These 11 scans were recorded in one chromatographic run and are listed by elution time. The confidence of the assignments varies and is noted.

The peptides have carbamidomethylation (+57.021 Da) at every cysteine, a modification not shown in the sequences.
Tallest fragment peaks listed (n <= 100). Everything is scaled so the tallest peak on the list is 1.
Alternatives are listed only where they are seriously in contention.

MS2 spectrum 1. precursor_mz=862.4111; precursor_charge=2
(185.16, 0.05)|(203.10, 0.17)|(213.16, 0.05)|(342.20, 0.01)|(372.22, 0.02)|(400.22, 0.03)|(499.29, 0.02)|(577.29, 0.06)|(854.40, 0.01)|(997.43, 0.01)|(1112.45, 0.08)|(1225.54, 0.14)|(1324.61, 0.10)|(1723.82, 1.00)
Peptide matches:
1) ATNIVIDNNGEYSEGK | probable
What each peak is: 997.43 y9, 1112.45 y10, 1225.54 y11, 1324.61 y12, 400.22 b4, 499.29 b5, 372.22 a4, 1723.82 parent

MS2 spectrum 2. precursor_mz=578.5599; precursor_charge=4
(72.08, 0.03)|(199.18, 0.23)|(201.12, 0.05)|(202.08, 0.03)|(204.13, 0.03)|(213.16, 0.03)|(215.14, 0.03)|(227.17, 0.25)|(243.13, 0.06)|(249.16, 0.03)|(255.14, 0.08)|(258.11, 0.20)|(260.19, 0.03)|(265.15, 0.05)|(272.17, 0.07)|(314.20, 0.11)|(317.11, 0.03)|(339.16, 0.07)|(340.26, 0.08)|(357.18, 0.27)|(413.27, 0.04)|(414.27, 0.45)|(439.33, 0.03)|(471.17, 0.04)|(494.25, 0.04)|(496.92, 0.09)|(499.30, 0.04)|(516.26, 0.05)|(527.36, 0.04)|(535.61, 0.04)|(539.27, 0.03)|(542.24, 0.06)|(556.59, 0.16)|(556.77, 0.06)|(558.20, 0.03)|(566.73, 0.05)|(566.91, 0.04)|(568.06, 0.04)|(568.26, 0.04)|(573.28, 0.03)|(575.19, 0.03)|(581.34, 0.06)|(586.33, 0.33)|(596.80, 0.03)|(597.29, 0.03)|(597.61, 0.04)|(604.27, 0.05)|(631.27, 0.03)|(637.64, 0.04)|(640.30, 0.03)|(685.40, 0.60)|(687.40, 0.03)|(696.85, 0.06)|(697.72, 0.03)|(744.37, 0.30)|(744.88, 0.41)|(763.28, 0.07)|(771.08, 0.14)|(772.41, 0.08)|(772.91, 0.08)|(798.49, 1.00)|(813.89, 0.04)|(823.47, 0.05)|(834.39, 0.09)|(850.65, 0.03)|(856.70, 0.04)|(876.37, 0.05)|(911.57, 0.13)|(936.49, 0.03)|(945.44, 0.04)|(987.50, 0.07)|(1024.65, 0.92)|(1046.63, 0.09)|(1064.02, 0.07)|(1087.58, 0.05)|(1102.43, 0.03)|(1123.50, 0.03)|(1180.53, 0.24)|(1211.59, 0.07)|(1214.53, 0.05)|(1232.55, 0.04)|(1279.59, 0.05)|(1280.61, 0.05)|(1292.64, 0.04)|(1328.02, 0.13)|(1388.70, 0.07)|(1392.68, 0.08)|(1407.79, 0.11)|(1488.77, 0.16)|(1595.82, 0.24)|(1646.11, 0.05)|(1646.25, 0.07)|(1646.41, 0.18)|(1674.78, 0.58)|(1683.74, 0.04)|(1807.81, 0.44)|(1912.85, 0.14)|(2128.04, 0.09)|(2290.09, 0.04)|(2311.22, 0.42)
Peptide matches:
1) KGPINAIEPSLGFPSHHGPDLK | uncertain
What each peak is: 260.19 y2, 265.15 y5++, 987.50 y9, 494.25 y9++, 1488.77 y14, 744.88 y14++, 496.92 y14+++, 581.34 b6, 823.47 b8, 2311.22 parent

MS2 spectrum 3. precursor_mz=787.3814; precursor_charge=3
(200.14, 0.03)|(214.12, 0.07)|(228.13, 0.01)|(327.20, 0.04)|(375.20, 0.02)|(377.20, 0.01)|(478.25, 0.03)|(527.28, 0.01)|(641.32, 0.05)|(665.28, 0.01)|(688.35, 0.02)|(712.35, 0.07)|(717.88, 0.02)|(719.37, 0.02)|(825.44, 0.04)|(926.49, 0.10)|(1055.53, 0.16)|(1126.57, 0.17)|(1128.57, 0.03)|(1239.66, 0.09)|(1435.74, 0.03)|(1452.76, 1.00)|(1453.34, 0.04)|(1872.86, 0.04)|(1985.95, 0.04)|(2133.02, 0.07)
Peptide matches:
1) NLFISTETDETYKEPMNSIK | uncertain
What each peak is: 1872.86 y16, 1985.95 y17, 2133.02 y18, 375.20 b3, 200.14 a2

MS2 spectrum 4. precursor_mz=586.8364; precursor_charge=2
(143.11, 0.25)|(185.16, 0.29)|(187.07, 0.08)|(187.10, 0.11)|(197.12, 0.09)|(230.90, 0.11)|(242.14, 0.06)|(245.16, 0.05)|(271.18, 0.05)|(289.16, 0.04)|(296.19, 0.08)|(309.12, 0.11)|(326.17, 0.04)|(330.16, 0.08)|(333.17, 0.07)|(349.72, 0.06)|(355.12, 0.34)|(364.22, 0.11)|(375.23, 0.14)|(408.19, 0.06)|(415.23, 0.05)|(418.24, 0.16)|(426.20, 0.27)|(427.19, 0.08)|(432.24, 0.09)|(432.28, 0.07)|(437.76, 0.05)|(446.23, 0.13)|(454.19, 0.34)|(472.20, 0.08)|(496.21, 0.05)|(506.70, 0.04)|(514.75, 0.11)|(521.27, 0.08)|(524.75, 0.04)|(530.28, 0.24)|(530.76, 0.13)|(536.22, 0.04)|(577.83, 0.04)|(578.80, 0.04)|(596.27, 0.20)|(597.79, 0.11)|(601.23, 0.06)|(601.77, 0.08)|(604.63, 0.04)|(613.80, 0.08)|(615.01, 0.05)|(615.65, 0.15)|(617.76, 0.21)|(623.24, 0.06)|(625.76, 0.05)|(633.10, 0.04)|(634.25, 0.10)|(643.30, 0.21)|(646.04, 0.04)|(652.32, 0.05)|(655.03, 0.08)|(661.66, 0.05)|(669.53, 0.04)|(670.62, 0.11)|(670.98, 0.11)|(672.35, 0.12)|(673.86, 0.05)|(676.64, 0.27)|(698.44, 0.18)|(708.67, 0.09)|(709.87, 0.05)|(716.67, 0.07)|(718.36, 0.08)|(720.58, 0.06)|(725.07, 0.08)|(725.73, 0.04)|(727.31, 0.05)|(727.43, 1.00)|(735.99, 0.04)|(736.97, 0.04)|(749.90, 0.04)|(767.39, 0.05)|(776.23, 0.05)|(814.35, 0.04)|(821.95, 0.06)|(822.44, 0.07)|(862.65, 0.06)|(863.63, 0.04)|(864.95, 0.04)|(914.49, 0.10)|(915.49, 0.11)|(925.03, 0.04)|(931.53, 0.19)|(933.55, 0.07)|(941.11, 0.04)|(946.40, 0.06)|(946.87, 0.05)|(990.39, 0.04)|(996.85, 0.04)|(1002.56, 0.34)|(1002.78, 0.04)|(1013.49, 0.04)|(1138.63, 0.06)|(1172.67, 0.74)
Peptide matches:
1) GIAGFPVVVGEK | secure
What each peak is: 333.17 y3, 432.24 y4, 727.43 y7, 364.22 y7++, 437.76 y8++, 931.53 y9, 1002.56 y10, 446.23 b5, 914.49 y9-NH3, 418.24 a5, 577.83 parent-H2O++, 1172.67 parent, 915.49 y9-NH3 13C

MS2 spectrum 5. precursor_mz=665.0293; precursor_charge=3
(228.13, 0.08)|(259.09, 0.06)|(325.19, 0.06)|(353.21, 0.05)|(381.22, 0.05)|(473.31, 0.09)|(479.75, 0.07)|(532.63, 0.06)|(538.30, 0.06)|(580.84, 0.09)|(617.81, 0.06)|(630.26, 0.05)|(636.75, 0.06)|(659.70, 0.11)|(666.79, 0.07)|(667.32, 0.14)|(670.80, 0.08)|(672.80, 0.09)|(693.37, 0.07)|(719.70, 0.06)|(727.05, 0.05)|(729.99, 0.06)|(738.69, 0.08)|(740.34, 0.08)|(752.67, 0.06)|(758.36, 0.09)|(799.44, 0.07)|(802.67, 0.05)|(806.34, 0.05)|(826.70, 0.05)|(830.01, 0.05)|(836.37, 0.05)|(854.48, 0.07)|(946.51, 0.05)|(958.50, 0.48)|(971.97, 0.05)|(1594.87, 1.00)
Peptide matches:
1) EGVLPNINVVPDSWPTKK | uncertain
What each peak is: 473.31 y4, 958.50 y8, 1594.87 y14, 854.48 y15++, 381.22 b4-H2O, 325.19 int(LPN), 538.30 int(PNINV)

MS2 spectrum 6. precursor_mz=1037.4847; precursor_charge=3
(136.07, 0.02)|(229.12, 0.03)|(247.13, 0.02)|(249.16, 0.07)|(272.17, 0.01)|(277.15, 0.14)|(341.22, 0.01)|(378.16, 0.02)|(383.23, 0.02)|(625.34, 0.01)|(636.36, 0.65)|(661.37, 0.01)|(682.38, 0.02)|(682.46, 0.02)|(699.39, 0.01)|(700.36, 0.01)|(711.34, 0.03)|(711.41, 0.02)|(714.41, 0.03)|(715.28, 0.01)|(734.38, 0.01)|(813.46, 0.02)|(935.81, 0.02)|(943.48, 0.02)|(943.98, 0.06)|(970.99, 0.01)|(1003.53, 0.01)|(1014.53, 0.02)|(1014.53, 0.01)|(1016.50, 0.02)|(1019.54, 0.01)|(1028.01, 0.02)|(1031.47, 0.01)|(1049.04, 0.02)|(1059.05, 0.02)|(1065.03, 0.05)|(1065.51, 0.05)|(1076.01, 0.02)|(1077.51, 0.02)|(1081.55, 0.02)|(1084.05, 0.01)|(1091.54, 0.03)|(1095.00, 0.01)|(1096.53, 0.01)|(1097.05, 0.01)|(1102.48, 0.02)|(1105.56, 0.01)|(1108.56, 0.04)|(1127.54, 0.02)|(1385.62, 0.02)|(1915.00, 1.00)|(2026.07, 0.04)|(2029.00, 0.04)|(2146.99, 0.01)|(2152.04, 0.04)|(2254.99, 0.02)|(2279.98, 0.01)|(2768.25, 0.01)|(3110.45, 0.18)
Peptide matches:
1) SQGLNSSNGFYSIYYDEDGTVTGAGIAAPR | uncertain
What each peak is: 272.17 y2, 813.46 y9, 2768.25 b27, 2279.98 b21-H2O, 1031.47 parent-H2O+++, 3110.45 parent

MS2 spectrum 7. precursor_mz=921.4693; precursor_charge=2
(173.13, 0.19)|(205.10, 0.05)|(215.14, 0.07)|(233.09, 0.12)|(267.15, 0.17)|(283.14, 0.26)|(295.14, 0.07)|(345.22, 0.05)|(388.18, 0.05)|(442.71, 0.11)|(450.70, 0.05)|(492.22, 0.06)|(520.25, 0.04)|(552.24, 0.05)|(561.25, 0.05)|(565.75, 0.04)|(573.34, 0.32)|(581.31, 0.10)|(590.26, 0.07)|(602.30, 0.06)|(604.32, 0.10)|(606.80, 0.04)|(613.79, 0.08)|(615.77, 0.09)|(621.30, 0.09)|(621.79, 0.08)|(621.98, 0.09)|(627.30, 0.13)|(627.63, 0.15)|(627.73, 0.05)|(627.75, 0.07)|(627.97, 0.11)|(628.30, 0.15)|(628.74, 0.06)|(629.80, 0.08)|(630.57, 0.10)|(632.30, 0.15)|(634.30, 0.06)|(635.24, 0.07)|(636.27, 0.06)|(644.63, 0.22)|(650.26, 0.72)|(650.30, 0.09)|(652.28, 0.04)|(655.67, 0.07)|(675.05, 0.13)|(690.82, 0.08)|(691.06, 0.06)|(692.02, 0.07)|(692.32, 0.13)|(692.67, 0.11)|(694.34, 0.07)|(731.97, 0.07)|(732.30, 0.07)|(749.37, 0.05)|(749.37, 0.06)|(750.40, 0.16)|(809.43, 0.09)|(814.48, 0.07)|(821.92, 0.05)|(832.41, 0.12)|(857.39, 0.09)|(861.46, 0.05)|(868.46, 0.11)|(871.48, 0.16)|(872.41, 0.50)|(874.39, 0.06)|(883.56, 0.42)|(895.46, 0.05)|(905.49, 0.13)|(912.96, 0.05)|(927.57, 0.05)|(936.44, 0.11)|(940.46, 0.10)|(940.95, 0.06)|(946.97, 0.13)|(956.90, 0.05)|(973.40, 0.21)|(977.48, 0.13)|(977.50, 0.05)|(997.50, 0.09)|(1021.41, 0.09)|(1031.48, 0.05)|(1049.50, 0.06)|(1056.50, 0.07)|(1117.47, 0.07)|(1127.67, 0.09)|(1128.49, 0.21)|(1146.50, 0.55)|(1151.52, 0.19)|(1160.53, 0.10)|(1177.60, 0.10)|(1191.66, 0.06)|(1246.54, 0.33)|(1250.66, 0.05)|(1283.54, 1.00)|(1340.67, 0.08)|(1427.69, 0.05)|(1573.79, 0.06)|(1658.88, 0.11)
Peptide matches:
1) SILTSYTVDLVDSETAK | probable
What each peak is: 650.30 y6, 749.37 y7, 977.48 y9, 1177.60 y11, 1340.67 y12, 1427.69 y13, 632.30 y6-H2O, 173.13 a2, 912.96 parent-NH3++

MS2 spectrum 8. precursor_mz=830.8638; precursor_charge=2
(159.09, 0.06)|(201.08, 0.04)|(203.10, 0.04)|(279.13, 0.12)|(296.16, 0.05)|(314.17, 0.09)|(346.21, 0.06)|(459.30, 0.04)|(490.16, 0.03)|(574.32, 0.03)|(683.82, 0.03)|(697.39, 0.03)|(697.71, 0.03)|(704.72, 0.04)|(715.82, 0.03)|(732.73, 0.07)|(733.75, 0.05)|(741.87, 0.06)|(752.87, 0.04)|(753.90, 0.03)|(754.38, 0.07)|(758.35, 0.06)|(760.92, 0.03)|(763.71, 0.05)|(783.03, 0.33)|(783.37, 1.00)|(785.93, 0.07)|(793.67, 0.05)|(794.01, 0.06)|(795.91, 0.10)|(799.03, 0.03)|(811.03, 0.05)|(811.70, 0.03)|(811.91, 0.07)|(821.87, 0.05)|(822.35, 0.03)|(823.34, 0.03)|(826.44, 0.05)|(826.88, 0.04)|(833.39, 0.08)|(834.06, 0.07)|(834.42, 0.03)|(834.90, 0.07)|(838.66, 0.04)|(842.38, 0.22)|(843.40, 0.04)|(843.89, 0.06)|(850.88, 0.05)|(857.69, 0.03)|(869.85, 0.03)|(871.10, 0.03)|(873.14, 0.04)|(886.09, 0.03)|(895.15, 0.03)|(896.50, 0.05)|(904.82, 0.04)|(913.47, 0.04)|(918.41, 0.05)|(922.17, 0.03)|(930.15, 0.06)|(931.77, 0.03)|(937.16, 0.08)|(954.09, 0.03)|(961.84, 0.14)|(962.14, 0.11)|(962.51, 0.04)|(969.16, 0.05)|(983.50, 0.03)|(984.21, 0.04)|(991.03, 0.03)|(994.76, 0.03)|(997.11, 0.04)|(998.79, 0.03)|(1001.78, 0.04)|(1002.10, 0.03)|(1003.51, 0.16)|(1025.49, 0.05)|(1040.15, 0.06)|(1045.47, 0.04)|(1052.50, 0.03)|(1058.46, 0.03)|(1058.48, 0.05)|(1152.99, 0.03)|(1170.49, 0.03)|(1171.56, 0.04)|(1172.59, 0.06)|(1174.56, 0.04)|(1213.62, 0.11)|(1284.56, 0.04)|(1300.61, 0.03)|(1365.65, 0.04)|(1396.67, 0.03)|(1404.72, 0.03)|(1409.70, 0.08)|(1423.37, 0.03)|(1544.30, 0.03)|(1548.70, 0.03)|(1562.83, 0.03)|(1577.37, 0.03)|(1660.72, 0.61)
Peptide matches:
1) NDMEIDYLEEFSR | probable
What each peak is: 1058.48 y8, 1171.56 y9, 1300.61 y10, 490.16 b4, 821.87 parent-H2O++, 822.35 parent-NH3++, 1660.72 parent

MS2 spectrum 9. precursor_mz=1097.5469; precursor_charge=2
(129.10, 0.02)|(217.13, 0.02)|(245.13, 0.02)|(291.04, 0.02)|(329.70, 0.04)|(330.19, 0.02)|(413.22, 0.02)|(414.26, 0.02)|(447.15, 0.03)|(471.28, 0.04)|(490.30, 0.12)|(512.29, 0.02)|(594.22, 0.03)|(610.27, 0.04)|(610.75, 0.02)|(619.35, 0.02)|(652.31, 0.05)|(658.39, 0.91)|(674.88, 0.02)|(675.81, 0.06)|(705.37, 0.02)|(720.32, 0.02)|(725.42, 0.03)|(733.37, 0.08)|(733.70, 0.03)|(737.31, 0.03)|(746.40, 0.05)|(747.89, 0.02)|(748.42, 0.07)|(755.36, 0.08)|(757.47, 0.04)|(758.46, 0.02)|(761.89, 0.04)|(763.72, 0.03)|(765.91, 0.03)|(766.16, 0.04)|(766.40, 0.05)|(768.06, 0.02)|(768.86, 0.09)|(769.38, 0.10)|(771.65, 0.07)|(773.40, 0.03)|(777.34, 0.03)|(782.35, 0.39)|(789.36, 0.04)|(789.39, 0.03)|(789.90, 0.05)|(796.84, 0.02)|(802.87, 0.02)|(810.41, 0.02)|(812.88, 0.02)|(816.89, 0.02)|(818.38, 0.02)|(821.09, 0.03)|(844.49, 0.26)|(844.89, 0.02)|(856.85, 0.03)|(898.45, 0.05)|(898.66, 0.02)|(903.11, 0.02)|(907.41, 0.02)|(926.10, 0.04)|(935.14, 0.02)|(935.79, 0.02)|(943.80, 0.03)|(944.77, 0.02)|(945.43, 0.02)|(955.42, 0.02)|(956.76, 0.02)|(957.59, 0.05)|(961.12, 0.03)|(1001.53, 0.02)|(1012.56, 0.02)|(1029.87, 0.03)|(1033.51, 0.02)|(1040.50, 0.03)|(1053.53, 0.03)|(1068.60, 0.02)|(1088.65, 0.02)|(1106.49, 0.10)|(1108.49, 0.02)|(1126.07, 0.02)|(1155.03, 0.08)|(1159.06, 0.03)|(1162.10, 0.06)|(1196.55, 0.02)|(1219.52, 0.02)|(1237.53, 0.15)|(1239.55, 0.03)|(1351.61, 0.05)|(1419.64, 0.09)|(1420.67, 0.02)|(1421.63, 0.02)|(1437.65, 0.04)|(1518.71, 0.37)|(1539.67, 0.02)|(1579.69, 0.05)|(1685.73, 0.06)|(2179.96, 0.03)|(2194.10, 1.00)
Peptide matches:
1) DAMEFKPDATMISVPAPFVK | probable
What each peak is: 490.30 y4, 658.39 y6, 757.47 y7, 844.49 y8, 957.59 y9, 447.15 b4, 594.22 b5, 1106.49 b10, 1237.53 b11, 675.81 b12++, 1437.65 b13, 768.86 b14++, 1219.52 b11-H2O, 610.27 b11-H2O++, 610.75 b11-NH3++, 1419.64 b13-H2O, 1518.71 b14-H2O, 2194.10 parent, 512.29 int(PAPFV)

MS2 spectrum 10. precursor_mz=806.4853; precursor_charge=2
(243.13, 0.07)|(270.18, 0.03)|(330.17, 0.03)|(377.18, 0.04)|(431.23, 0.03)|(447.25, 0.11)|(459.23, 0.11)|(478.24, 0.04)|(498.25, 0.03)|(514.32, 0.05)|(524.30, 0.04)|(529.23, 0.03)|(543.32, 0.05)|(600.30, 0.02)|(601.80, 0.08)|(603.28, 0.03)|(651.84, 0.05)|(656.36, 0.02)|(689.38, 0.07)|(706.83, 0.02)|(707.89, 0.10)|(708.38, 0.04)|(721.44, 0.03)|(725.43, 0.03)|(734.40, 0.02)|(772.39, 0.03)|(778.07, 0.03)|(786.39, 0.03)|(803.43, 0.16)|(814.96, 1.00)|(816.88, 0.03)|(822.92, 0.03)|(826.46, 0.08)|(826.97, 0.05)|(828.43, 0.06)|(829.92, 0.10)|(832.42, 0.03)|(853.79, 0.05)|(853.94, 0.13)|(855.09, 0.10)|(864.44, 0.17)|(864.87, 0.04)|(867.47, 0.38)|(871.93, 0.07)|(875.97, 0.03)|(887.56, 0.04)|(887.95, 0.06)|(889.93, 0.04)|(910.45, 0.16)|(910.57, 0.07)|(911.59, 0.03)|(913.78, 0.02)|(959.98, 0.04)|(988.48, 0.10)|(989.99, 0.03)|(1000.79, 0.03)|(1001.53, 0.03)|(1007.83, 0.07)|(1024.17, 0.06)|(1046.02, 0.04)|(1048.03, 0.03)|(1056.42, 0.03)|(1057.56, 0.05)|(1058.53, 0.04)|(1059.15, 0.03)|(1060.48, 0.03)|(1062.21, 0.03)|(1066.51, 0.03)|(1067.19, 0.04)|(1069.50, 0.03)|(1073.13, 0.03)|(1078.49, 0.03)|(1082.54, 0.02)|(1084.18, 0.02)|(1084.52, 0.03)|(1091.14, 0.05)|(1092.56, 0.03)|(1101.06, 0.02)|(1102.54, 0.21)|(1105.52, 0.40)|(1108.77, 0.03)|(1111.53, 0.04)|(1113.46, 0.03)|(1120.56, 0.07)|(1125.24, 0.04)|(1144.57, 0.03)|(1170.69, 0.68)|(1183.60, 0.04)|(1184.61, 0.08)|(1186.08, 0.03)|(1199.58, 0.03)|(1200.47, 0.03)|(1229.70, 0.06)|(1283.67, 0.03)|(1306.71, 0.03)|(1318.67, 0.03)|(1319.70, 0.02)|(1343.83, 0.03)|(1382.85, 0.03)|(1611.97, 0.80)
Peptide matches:
1) AVVIDNISNLSLLLK | probable
What each peak is: 887.56 y8, 1229.70 y11, 721.44 y13++, 270.18 b3, 725.43 b7, 1611.97 parent

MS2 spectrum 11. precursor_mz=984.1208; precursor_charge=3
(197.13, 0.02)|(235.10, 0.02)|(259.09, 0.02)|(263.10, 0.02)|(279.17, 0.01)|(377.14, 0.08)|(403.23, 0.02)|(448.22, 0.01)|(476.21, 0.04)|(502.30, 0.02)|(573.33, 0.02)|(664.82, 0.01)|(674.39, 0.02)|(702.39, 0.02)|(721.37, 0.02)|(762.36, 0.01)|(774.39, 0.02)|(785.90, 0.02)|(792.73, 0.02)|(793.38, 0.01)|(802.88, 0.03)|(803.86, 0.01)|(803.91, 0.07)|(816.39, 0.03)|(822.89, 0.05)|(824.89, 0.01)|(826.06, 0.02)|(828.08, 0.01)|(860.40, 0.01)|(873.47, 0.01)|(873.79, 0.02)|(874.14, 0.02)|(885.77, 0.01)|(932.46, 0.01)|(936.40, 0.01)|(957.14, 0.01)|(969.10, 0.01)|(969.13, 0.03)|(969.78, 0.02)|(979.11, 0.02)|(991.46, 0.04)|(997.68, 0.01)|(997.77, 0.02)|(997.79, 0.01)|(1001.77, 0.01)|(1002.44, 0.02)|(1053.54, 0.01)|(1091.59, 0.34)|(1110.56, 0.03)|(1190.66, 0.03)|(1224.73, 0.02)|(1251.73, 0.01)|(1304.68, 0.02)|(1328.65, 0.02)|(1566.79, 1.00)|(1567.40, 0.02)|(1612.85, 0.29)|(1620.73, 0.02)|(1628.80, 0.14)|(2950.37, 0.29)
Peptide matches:
1) IAPPAPDTMFQDVYENSNWIIDEER | uncertain
What each peak is: 774.39 y6, 824.89 y13-H2O++, 2950.37 parent

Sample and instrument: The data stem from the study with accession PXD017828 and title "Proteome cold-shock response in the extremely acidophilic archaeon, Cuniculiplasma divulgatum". The sample was prepared from Cuniculiplasma divulgatum. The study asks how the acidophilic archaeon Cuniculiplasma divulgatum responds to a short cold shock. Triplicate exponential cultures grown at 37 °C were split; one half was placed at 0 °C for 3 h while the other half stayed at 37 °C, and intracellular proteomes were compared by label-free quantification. Conditions of this sample: strain: S5 (JCM 30642T); material: cells; medium: modified DSMZ medium 88. Digestion enzyme: trypsin.